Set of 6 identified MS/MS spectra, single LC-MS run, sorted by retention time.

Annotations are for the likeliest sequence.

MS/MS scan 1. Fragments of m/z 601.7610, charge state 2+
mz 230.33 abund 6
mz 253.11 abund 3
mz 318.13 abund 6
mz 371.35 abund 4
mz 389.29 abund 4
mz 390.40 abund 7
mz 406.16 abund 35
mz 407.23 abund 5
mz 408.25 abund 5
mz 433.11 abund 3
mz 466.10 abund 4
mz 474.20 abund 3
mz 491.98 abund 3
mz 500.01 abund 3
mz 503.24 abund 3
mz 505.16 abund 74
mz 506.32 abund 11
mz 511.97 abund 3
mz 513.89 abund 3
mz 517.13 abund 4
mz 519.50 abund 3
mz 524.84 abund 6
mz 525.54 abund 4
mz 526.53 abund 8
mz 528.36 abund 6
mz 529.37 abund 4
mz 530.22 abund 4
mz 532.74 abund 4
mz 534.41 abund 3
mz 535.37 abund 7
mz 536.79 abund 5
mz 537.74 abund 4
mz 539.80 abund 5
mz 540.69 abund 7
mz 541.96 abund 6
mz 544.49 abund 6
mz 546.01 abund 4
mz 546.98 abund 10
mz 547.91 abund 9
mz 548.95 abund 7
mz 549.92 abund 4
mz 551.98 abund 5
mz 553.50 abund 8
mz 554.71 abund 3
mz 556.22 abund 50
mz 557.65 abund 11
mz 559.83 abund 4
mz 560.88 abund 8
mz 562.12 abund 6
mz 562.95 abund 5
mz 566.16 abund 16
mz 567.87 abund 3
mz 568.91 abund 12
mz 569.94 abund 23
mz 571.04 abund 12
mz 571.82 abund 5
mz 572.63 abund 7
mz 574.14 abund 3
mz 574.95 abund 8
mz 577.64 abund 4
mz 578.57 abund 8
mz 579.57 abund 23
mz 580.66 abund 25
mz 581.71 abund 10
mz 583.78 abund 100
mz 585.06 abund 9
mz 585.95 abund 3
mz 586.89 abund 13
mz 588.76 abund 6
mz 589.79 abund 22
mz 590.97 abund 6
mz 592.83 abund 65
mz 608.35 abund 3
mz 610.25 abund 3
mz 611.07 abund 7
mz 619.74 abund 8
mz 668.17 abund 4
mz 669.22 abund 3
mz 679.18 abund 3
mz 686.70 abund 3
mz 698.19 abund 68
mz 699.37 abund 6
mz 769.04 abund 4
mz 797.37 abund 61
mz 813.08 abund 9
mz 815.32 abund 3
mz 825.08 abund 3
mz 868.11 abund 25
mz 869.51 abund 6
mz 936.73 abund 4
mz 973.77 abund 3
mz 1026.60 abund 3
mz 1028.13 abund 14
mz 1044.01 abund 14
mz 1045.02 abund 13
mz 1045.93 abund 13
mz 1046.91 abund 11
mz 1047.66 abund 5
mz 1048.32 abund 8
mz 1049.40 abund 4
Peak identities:
* 406.16 = y3
* 505.16 = b2
* 506.32 = b2 isotope
* 517.13 = y4-H2O
* 592.83 = precursor-H2O^2+
* 668.17 = b3
* 698.19 = y5
* 699.37 = y5 isotope
* 797.37 = b4
* 813.08 = y6
* 868.11 = b5
* 1028.13 = b6
Rank 1: [TMT6plex]-C[Carbamidomethyl]DYEAC[Carbamidomethyl]R
Certainty: 99%
Modified residues: a TMT 6/10/11-plex tag on the N-terminus, carbamidomethylation on C1 and carbamidomethylation on C6
Molecular formula: C45[13C]4H76N13[15N]O17S2
Calculated mass: 1201.5059 Da
Precursor error: +1.3 ppm
Residues whose order the peaks leave open: none

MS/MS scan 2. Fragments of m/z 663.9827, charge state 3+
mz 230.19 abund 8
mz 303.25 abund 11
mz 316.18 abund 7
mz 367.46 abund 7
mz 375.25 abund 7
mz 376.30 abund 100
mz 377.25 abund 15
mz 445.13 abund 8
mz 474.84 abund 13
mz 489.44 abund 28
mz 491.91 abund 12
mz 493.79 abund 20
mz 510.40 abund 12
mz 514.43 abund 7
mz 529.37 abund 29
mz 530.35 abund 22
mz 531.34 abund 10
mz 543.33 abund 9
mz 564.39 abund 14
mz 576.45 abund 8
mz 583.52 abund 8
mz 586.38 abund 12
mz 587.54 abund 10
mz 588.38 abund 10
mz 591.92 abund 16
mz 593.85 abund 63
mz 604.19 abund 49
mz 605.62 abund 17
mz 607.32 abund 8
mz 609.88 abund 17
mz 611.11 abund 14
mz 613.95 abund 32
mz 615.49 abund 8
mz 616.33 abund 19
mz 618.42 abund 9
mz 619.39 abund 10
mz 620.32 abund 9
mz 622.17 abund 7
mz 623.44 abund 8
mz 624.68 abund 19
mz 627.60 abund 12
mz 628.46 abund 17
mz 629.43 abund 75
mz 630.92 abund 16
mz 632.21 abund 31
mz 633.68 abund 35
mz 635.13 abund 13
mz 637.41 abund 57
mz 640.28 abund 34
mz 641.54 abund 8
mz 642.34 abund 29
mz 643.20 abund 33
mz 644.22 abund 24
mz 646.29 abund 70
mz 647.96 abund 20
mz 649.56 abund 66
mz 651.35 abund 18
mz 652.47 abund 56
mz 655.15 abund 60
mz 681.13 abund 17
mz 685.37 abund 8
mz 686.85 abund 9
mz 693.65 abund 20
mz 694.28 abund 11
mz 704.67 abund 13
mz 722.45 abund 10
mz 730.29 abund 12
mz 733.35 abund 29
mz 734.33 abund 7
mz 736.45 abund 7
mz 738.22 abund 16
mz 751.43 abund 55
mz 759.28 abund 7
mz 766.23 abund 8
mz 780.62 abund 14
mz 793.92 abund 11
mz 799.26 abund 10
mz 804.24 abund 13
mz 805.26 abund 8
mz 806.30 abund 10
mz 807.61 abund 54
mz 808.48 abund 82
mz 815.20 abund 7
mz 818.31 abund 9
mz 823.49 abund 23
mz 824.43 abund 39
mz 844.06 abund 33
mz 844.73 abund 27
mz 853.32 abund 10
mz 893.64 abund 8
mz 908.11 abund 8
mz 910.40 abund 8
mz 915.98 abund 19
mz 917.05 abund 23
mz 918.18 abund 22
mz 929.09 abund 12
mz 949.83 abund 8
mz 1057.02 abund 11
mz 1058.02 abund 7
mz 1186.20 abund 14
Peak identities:
* 367.46 = y4^2+
* 376.30 = y1
* 377.25 = y1 isotope
* 489.44 = y2
* 493.79 = b6^2+ or y7-H2O^2+
* 529.37 = b7^2+
* 586.38 = y3-H2O
* 593.85 = b8^2+
* 604.19 = y3
* 629.43 = b9^2+
* 733.35 = y4
* 734.33 = y4 isotope
* 736.45 = y11^2+
* 751.43 = b11^2+
* 766.23 = b4
* 807.61 = b12^2+
Rank 1: [TMT6plex]-C[Carbamidomethyl]ESC[Carbamidomethyl]YGAEAEDIK[TMT6plex]
Certainty: 90%
Modified residues: a TMT 6/10/11-plex tag on the N-terminus, carbamidomethylation on C1, carbamidomethylation on C4 and a TMT 6/10/11-plex tag on K13
Molecular formula: C77[13C]8H134N18[15N]2O30S2
Calculated mass: 1988.9225 Da
Precursor error: +1.9 ppm
Residues whose order the peaks leave open: C1-E2, S3-C4, Y5-A7

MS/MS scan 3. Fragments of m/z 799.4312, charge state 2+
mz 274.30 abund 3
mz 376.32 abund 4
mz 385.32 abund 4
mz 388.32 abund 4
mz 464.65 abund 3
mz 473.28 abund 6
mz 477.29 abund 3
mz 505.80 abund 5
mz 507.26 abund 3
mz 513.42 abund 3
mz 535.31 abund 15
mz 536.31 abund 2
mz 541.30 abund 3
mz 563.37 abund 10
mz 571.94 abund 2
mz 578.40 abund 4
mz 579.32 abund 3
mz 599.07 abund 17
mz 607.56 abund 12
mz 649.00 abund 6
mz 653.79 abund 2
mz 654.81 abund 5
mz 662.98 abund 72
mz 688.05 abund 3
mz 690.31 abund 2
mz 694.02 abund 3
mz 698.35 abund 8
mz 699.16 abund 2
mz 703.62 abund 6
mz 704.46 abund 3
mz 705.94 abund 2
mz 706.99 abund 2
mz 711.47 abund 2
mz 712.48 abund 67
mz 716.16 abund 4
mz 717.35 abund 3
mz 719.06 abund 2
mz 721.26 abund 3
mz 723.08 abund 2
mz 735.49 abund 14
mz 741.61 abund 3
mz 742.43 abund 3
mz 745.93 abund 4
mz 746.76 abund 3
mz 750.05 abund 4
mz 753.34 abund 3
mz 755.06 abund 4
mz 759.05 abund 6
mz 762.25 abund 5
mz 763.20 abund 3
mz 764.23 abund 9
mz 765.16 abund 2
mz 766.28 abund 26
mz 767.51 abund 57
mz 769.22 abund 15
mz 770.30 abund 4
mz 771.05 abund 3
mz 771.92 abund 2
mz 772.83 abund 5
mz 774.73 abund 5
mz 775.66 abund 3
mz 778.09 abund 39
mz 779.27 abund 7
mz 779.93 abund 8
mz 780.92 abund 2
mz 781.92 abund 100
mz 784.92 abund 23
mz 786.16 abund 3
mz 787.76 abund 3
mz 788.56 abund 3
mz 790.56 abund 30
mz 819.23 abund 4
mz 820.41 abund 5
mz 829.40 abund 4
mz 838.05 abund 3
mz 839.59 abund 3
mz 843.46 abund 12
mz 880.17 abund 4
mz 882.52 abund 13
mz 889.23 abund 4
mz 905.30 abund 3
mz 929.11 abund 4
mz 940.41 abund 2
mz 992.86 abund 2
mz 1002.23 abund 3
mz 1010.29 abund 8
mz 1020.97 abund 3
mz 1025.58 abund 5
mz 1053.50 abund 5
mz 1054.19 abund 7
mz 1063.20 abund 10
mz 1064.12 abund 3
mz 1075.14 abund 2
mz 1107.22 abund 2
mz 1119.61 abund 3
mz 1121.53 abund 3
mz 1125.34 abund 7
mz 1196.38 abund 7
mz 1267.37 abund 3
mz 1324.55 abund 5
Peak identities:
* 376.32 = y1
* 473.28 = b2-H2O
* 477.29 = y2
* 790.56 = precursor-H2O^2+
* 820.41 = b5
* 1121.53 = b8
Rank 1: [TMT6plex]-M[Oxidation]NSQNLSTTK[TMT6plex]
Certainty: 90%
Modified residues: a TMT 6/10/11-plex tag on the N-terminus, oxidation on M1 and a TMT 6/10/11-plex tag on K10
Molecular formula: C60[13C]8H118N16[15N]2O23S
Calculated mass: 1596.8547 Da
Precursor error: -4.3 ppm
Residues whose order the peaks leave open: M1-N5, L6-T8

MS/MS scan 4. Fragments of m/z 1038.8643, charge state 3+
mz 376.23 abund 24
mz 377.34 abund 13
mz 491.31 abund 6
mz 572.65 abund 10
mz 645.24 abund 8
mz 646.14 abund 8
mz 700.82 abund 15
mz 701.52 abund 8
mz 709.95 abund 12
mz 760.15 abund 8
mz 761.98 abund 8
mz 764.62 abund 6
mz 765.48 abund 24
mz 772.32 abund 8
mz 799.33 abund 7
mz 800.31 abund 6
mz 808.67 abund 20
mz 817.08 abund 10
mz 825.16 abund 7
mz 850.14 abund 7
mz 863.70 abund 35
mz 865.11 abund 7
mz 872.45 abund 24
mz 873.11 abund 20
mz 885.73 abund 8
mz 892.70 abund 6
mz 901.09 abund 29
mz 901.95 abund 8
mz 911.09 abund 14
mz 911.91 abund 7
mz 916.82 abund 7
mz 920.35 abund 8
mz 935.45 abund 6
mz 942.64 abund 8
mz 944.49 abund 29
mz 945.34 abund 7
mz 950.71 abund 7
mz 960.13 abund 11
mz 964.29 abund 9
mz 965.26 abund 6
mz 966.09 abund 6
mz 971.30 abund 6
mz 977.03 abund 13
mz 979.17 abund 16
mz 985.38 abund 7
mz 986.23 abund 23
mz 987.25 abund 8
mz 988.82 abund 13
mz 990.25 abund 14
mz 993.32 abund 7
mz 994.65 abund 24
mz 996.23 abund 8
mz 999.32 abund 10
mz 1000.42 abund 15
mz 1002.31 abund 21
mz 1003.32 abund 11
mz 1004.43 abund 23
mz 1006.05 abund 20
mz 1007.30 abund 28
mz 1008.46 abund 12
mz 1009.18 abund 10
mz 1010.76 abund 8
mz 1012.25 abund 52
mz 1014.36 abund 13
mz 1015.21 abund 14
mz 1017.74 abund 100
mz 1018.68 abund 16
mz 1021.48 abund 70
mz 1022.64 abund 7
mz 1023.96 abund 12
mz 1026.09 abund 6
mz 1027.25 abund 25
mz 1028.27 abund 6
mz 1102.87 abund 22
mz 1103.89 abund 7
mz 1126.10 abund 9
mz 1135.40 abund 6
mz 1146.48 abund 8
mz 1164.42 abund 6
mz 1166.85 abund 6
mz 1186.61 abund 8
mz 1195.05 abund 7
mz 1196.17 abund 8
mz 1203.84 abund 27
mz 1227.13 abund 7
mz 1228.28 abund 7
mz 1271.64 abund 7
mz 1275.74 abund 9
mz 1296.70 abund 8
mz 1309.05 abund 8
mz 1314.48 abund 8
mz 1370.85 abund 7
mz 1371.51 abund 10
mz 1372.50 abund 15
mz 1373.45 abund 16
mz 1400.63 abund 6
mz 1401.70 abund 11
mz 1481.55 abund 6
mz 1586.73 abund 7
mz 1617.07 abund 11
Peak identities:
* 700.82 = b2
* 808.67 = b10^2+
* 863.70 = b11-H2O^2+
* 901.09 = b12^2+ or b4
* 986.23 = b14-H2O^2+
* 1102.87 = b16^2+
* 1146.48 = b17^2+
* 1203.84 = b18^2+
Rank 1: [TMT6plex]-K[TMT6plex]IAELEEEQSQGSTTNSDWM[Oxidation]K[TMT6plex]
Certainty: 99%
Modified residues: a TMT 6/10/11-plex tag on the N-terminus, a TMT 6/10/11-plex tag on K1, oxidation on M20 and a TMT 6/10/11-plex tag on K21
Molecular formula: C124[13C]12H219N30[15N]3O47S
Calculated mass: 3113.5795 Da
Precursor error: -2.7 ppm
Residues whose order the peaks leave open: K1-I2, A3-S10, Q11-N16, W19-K21

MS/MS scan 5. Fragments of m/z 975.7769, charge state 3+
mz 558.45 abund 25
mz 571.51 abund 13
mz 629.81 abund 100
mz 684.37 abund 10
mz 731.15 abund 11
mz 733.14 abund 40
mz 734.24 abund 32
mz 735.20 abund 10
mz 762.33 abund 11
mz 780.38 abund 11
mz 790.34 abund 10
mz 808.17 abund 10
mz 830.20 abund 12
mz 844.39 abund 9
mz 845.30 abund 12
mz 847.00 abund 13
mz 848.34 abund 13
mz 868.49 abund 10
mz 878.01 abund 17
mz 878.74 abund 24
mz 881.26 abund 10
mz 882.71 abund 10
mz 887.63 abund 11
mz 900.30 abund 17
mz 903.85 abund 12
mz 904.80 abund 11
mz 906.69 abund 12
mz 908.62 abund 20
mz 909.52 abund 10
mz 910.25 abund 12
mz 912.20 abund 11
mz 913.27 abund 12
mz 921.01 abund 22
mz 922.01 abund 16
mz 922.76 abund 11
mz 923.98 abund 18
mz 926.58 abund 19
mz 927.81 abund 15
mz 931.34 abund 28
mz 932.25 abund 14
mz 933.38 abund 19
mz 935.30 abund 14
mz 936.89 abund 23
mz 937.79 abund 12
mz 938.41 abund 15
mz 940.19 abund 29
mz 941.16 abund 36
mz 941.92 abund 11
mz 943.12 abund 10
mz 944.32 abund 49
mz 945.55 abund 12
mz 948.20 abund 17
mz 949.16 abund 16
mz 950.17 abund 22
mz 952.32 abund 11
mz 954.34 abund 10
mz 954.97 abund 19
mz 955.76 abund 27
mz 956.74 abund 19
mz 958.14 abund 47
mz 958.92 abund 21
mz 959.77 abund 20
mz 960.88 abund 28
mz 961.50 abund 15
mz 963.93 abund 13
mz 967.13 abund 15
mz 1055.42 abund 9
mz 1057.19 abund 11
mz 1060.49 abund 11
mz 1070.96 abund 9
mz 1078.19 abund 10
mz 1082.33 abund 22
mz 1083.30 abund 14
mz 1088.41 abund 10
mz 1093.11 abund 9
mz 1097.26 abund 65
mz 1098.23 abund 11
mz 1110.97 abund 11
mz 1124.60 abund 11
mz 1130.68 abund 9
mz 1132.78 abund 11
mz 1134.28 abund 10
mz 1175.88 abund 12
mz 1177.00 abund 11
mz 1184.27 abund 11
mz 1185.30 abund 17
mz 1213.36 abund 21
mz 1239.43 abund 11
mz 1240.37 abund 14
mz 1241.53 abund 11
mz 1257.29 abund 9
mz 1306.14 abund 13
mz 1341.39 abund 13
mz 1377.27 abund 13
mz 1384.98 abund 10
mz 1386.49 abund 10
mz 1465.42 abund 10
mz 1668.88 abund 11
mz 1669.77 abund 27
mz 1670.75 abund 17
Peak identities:
* 558.45 = b3
* 684.37 = y12^2+
* 733.14 = y13^2+ or y7
* 762.33 = b5
* 844.39 = b14^2+
* 848.34 = y8
* 1097.26 = b18^2+
* 1124.60 = b9-H2O
* 1132.78 = b19^2+
Rank 1: [TMT6plex]-GRDGFPGPEDFGPEENFDASEEAAR
Certainty: 99%
Modified residues: a TMT 6/10/11-plex tag on the N-terminus
Molecular formula: C123[13C]4H182N33[15N]O46
Calculated mass: 2924.3052 Da
Precursor error: +1.3 ppm
Residues whose order the peaks leave open: G1-D3, G4-F5, P6-P13, E15-F17, S20-R25

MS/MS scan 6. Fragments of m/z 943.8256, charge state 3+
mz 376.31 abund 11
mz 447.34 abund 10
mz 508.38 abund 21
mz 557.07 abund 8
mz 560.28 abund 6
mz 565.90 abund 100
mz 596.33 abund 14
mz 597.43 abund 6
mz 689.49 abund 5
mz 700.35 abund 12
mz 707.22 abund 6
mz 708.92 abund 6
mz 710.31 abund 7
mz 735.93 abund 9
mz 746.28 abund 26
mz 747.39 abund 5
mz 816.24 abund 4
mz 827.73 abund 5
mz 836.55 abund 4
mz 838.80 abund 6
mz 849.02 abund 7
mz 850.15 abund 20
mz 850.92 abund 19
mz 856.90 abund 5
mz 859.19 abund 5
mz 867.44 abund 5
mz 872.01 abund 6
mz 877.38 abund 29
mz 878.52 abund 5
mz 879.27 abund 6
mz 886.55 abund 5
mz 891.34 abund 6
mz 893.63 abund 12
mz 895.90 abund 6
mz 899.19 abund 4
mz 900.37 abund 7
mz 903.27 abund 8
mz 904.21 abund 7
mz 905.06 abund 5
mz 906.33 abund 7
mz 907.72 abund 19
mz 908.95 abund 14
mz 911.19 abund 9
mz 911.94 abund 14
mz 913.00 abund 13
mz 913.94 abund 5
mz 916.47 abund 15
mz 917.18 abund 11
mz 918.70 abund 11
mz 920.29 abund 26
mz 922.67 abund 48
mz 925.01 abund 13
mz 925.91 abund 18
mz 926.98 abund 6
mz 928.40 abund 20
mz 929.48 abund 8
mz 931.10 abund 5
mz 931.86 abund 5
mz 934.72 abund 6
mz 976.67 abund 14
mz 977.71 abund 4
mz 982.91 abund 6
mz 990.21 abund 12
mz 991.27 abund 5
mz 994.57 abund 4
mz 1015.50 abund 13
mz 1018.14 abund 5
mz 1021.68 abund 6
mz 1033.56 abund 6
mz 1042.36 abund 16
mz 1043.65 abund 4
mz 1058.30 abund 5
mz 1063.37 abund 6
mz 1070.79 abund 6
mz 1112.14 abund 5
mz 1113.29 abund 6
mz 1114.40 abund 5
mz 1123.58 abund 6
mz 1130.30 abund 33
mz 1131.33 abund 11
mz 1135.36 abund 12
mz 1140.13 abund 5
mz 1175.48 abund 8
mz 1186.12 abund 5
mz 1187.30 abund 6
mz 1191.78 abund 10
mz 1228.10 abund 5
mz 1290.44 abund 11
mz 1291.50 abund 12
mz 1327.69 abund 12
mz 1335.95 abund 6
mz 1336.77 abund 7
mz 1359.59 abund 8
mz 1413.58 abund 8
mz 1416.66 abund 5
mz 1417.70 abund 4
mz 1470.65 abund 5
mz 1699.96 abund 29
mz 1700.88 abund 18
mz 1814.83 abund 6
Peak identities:
* 376.31 = y1
* 447.34 = y2
* 508.38 = b7^2+
* 560.28 = y3
* 565.90 = b8^2+
* 596.33 = b3-H2O
* 597.43 = b3-H2O isotope
* 689.49 = y4
* 707.22 = b10^2+
* 708.92 = y12^2+
* 735.93 = b11^2+
* 746.28 = y5
* 747.39 = y5 isotope
* 827.73 = b13^2+
* 850.15 = y14^2+
* 877.38 = y6
* 878.52 = y6 isotope
* 900.37 = b6
* 907.72 = y15^2+
* 911.94 = b15-NH3^2+ or b15-H2O^2+
* 920.29 = b15^2+
* 1015.50 = b7
* 1042.36 = b17^2+
* 1130.30 = b8
* 1131.33 = b8 isotope
* 1135.36 = b19^2+
* 1175.48 = y9
* 1359.59 = y11
* 1413.58 = b10
* 1416.66 = y12
* 1417.70 = y12 isotope
* 1470.65 = b11
* 1699.96 = y14
* 1700.88 = y14 isotope
* 1814.83 = y15
Rank 1: [TMT6plex]-VREATNDDPWGPSGQLMGEIAK[TMT6plex]
Certainty: 99%
Modified residues: a TMT 6/10/11-plex tag on the N-terminus and a TMT 6/10/11-plex tag on K22
Molecular formula: C117[13C]8H199N31[15N]2O39S
Calculated mass: 2828.4533 Da
Precursor error: +0.6 ppm
Residues whose order the peaks leave open: V1-N6, P9-W10, P12-S13, G14-Q15

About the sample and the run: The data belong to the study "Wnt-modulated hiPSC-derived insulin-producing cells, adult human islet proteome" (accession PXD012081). Biological source: Homo sapiens. The study tests whether modulating Wnt signalling (WNT3A, WNT4, WNT5A, WNT5B, WNT5A plus WNT5B, or the tankyrase inhibitor G007-LK) helps hiPSC-derived stage 7 insulin-producing cells mature toward adult human islets. Cells from three hiPSC lines at stages S6, S7 day 7, S7 day 14 and Wnt-modulated S7 cells, together with pooled adult human islets, were compared by TMT 11-plex global proteomics. Each LC-MS run is one basic-pH fraction of a multiplexed pool, so each run holds all conditions. Experimental condition: run type: fraction series; material: hiPSC-derived pancreatic endocrine cells and adult pancreatic islets (mixed in TMT pool); extract: basic pH reversed-phase peptide fraction. enzyme=trypsin. Measured on Orbitrap Fusion (CID). Low-resolution MS/MS; allow 0.5 m/z on fragment masses.